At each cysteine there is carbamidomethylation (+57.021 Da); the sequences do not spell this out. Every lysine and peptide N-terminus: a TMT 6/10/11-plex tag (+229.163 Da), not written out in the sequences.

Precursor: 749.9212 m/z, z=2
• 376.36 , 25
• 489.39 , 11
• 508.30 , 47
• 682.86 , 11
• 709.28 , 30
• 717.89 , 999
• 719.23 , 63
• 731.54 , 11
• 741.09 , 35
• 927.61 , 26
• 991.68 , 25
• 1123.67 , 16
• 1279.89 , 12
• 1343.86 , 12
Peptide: YDM[Oxidation]LNQIK (90%)
Chemical formula: C61[13C]8H113N13[15N]2O19S | Taxon: Paratrimastix pyriformis | Observed mass: 1497.828 Da
Ion assignments: b2 (508.30) | p-H2O^2 (741.09) | y1 (376.36) | y6 (991.68) | b7 (1123.67) | y4 (731.54) | y2 (489.39)

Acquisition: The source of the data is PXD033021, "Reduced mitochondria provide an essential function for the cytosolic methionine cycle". Source species: Paratrimastix pyriformis. Proteolysis was carried out with trypsin. Instrument: Orbitrap Fusion, CID. Expect fragment mass errors of up to 0.5 m/z.